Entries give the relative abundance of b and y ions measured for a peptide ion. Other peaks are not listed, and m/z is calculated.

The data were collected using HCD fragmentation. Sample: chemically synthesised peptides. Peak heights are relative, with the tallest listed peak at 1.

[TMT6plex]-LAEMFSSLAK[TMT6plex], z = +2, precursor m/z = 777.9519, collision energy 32
mz 343.2543, ab 0.97, ann b1
mz 376.2757, ab 0.81, ann y1
mz 414.2914, ab 0.58, ann b2
mz 447.3128, ab 0.64, ann y2
mz 543.3340, ab 1.00, ann b3
mz 560.3969, ab 0.26, ann y3
mz 647.4290, ab 0.38, ann y4
mz 674.3745, ab 0.66, ann b4
mz 734.4610, ab 0.70, ann y5
mz 821.4429, ab 0.46, ann b5
mz 881.5294, ab 0.56, ann y6
mz 908.4749, ab 0.25, ann b6
mz 995.5070, ab 0.21, ann b7
mz 1012.5699, ab 0.46, ann y7
mz 1108.5909, ab 0.23, ann b8
mz 1141.6124, ab 0.31, ann y8
mz 1179.6281, ab 0.26, ann b9
mz 1212.6495, ab 0.58, ann y9

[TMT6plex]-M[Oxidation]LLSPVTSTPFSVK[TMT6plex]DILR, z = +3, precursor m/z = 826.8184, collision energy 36
mz 175.1190, ab 0.52, ann y1
mz 288.2030, ab 0.06, ann y2
mz 377.2056, ab 0.08, ann b1
mz 401.2871, ab 0.69, ann y3
mz 437.2896, ab 0.03, ann y5²⁺
mz 486.8238, ab 0.05, ann y6²⁺
mz 490.2897, ab 0.13, ann b2
mz 516.3140, ab 0.09, ann y4
mz 530.3398, ab 0.07, ann y7²⁺
mz 603.3737, ab 0.21, ann b3
mz 652.4004, ab 0.71, ann y9²⁺
mz 690.4058, ab 0.46, ann b4
mz 702.9243, ab 0.19, ann y10²⁺
mz 787.4586, ab 0.07, ann b5
mz 796.9641, ab 0.23, ann y12²⁺
mz 873.5719, ab 0.10, ann y5
mz 886.5269, ab 0.18, ann b6
mz 895.0247, ab 0.67, ann y14²⁺
mz 938.5407, ab 0.42, ann y15²⁺
mz 987.5746, ab 0.10, ann b7
mz 995.0828, ab 0.23, ann y16²⁺
mz 1039.5840, ab 0.13, ann b15²⁺
mz 1051.6248, ab 0.17, ann y17²⁺
mz 1059.6724, ab 0.18, ann y7
mz 1074.6067, ab 0.05, ann b8
mz 1152.6681, ab 0.13, ann b17²⁺
mz 1175.6543, ab 0.05, ann b9
mz 1206.7407, ab 0.10, ann y8
mz 1303.7936, ab 1.00, ann y9
mz 1404.8412, ab 0.14, ann y10
mz 1491.8733, ab 0.17, ann y11
mz 1592.9209, ab 0.13, ann y12
mz 1789.0421, ab 0.10, ann y14
mz 1876.0741, ab 0.05, ann y15

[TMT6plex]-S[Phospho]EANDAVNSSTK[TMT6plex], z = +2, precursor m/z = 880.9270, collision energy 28
mz 376.2757, ab 0.40, ann y1
mz 397.1686, ab 0.40, ann b1
mz 477.3234, ab 0.24, ann y2
mz 526.2112, ab 0.13, ann b2
mz 564.3555, ab 0.21, ann y3
mz 597.2483, ab 0.18, ann b3
mz 651.3875, ab 0.25, ann y4
mz 711.2912, ab 0.16, ann b4
mz 765.4304, ab 0.58, ann y5
mz 826.3181, ab 0.71, ann b5
mz 864.4988, ab 0.24, ann y6
mz 897.3553, ab 0.14, ann b6
mz 935.5359, ab 1.00, ann y7
mz 996.4236, ab 0.20, ann b7
mz 1050.5629, ab 0.22, ann y8
mz 1110.4666, ab 0.09, ann b8
mz 1164.6058, ab 0.19, ann y9
mz 1235.6429, ab 0.22, ann y10
mz 1364.6855, ab 0.19, ann y11

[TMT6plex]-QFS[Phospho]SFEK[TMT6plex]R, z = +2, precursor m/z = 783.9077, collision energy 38
mz 175.1190, ab 0.50, ann y1
mz 358.2288, ab 1.00, ann b1
mz 448.2636, ab 0.06, ann y5²⁺
mz 505.2972, ab 0.36, ann b2
mz 532.3768, ab 0.78, ann y2
mz 895.5199, ab 0.21, ann y5

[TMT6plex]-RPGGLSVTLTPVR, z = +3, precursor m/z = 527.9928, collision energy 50
mz 175.1190, ab 1.00, ann y1
mz 186.1237, ab 0.03, ann y3²⁺
mz 193.6393, ab 0.07, ann b1²⁺
mz 274.1874, ab 0.06, ann y2
mz 299.1871, ab 0.13, ann b4²⁺
mz 355.7292, ab 0.06, ann b5²⁺
mz 371.2401, ab 0.31, ann y3
mz 386.2713, ab 0.17, ann b1
mz 399.2452, ab 0.34, ann b6²⁺
mz 448.7794, ab 0.20, ann b7²⁺
mz 472.2878, ab 0.17, ann y4
mz 499.3032, ab 0.25, ann b8²⁺
mz 540.3455, ab 0.03, ann b3
mz 555.8453, ab 0.03, ann b9²⁺
mz 585.3719, ab 0.14, ann y5
mz 597.3670, ab 0.08, ann b4
mz 686.4196, ab 0.21, ann y6
mz 710.4510, ab 0.04, ann b5
mz 785.4880, ab 0.06, ann y7
mz 797.4831, ab 0.16, ann b6
mz 872.5200, ab 0.06, ann y8
mz 896.5515, ab 0.06, ann b7
mz 997.5992, ab 0.07, ann b8
mz 1099.6470, ab 0.03, ann y11
mz 1196.6997, ab 0.04, ann y12